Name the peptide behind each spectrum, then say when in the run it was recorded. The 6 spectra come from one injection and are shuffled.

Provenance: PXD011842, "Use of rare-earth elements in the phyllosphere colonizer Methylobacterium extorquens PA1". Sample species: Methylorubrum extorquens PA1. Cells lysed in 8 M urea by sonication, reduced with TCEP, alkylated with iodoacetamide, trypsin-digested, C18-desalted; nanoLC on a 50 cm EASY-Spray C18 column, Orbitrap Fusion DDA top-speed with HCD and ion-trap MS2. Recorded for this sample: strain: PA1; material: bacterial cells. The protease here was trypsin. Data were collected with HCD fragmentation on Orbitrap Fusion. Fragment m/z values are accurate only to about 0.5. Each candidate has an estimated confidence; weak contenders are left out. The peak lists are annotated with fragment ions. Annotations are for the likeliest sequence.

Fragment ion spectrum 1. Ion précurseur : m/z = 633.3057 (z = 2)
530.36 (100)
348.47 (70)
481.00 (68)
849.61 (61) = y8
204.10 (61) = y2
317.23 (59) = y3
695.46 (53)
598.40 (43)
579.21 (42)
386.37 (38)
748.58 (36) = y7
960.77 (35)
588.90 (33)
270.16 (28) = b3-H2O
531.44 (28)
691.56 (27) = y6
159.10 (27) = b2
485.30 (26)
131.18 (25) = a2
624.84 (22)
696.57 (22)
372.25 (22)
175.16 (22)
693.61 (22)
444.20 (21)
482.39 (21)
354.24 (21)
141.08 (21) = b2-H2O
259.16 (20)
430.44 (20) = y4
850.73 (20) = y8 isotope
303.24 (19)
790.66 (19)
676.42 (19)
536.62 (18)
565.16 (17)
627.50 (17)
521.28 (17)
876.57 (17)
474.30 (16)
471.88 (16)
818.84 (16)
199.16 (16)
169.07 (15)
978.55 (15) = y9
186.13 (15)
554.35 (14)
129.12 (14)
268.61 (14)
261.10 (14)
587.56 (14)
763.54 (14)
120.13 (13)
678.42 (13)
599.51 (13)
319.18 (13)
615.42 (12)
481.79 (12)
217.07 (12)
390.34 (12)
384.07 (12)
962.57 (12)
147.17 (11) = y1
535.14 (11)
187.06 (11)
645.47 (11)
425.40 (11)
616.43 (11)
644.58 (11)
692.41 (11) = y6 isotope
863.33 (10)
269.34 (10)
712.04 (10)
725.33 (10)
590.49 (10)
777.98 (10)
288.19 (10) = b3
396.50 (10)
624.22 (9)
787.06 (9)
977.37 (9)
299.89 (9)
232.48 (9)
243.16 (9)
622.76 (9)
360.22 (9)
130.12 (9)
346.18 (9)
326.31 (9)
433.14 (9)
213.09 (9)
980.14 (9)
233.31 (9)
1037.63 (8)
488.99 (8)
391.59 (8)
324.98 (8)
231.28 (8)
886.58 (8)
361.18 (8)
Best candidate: ASEETGC(cam)TILGK
Estimated probability: 0.99
RT: 34.2 min

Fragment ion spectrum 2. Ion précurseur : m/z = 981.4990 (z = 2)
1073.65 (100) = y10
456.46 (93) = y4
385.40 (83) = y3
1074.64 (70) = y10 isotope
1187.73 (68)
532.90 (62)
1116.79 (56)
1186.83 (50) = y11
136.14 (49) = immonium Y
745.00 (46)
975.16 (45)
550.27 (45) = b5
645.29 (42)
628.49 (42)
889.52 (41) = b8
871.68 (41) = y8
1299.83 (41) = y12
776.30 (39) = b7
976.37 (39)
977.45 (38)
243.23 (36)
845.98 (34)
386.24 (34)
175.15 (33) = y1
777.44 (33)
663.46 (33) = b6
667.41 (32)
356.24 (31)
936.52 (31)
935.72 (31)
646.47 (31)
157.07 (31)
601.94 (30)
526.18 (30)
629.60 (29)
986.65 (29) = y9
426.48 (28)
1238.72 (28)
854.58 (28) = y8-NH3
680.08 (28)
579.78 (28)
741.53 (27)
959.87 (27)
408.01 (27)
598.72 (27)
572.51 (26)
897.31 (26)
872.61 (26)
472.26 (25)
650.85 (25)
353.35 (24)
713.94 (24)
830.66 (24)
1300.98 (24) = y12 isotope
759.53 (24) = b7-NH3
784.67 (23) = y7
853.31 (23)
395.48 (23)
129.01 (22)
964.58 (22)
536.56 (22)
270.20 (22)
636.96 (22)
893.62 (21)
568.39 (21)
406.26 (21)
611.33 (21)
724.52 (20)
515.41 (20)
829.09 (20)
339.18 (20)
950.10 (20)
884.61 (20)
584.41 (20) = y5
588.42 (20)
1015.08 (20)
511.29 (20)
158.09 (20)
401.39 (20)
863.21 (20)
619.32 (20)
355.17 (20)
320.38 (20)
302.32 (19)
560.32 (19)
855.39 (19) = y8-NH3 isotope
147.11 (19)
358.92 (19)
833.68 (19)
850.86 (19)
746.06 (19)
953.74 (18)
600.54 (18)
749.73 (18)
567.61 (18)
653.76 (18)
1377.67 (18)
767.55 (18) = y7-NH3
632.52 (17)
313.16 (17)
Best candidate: GSYNQLLLSDSAEQAPIR
Estimated probability: 0.99
RT: 67.9 min

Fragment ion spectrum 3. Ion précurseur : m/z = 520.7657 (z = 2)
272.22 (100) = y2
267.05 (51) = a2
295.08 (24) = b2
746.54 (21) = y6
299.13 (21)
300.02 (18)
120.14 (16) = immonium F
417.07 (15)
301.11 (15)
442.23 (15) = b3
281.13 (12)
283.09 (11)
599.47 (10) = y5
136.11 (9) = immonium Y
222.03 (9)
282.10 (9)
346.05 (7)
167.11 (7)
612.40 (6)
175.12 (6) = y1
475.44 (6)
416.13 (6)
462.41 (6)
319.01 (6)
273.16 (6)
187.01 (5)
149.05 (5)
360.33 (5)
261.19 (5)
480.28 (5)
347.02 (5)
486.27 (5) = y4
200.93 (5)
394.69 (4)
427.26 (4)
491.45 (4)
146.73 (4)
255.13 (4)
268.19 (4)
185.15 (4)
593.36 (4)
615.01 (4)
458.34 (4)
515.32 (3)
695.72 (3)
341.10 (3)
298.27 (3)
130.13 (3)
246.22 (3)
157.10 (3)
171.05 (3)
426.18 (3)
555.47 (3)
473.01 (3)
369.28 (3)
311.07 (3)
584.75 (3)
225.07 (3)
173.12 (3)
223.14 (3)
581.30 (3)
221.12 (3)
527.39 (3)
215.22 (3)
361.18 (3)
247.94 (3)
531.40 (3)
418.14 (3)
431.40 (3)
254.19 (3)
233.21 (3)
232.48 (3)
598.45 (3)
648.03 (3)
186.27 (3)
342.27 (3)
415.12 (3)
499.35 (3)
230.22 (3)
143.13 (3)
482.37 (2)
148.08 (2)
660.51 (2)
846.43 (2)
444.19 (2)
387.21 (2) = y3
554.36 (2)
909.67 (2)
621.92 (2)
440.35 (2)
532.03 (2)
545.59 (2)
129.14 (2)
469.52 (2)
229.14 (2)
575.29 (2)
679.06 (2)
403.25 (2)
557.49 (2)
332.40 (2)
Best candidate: MYFLVDPR
Estimated probability: 0.99
RT: 69.7 min

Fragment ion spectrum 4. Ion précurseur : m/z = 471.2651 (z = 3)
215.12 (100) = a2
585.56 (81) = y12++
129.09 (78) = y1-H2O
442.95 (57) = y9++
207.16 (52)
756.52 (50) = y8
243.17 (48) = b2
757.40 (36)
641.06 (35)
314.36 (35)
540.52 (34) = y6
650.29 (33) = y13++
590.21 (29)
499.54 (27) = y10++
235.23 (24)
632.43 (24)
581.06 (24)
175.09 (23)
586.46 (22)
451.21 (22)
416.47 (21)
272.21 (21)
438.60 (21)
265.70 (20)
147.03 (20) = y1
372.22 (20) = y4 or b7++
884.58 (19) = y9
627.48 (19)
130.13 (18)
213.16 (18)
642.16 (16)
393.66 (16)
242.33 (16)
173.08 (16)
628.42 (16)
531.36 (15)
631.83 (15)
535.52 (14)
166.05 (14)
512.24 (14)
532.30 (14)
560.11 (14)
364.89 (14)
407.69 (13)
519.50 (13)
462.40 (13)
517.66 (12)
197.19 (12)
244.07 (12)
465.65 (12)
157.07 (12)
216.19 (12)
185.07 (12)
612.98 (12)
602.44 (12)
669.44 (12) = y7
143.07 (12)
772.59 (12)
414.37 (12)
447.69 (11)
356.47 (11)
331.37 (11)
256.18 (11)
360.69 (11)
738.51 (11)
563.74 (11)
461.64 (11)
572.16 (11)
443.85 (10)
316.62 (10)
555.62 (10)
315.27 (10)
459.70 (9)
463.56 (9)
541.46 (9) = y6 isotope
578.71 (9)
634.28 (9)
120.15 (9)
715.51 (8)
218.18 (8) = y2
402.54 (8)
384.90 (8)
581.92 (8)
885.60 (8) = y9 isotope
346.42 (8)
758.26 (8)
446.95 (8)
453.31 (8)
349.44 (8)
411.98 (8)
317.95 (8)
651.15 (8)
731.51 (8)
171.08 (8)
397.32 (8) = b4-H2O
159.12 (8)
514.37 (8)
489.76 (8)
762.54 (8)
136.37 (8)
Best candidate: LETALKSEAPPGAK
Estimated probability: 0.99
RT: 28.0 min

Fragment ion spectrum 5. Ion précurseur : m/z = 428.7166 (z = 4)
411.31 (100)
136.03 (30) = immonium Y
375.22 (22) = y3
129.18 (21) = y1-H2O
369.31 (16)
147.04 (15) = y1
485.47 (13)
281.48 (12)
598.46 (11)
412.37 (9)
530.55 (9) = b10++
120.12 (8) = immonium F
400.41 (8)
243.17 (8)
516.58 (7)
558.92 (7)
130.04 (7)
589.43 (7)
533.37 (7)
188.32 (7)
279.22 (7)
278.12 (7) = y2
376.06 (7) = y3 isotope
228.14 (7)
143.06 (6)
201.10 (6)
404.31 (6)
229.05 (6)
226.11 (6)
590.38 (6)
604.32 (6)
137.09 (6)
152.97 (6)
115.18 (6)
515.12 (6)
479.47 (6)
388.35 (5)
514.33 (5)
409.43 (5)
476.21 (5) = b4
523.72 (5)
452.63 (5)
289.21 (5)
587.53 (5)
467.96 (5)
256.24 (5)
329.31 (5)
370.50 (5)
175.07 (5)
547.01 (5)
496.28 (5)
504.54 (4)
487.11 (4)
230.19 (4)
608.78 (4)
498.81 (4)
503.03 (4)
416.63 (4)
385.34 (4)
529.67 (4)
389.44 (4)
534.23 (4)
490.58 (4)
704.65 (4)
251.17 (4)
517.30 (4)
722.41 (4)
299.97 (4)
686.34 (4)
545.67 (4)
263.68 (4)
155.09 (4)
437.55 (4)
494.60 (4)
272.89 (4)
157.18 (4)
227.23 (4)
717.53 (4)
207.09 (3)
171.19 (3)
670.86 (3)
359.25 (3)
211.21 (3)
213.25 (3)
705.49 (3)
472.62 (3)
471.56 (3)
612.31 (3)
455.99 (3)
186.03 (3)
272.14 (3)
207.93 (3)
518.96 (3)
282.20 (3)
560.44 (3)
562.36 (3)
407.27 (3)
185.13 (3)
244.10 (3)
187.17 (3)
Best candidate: DGRFIDKVGAYDPMK
Estimated probability: 0.99
RT: 54.4 min

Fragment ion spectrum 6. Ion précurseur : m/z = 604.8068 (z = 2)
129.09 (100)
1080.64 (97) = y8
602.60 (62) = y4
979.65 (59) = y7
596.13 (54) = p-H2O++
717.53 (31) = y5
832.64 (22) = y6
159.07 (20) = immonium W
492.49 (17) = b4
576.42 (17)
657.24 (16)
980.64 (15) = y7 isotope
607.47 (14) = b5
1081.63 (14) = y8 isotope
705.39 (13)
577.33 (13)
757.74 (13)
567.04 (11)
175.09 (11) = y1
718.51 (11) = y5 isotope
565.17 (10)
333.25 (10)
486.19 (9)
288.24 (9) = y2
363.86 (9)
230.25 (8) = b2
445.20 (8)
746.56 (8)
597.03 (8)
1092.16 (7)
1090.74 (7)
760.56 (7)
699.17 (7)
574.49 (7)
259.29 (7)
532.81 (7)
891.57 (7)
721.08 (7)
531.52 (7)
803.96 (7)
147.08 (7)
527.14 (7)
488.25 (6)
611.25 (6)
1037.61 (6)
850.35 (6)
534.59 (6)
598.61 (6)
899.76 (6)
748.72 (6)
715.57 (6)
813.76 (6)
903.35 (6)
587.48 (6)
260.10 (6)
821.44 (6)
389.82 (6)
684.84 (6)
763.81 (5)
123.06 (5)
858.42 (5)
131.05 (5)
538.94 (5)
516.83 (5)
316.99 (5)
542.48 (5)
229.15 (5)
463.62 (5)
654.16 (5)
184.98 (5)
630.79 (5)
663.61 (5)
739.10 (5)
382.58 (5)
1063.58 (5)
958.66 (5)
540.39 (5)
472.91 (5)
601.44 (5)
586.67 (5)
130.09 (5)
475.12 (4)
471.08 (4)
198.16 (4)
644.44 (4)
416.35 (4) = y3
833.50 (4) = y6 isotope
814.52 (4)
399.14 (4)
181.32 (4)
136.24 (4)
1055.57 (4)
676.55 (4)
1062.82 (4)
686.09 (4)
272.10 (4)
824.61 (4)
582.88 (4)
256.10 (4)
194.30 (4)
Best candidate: KTFDDWQLR
Estimated probability: 0.99
RT: 46.7 min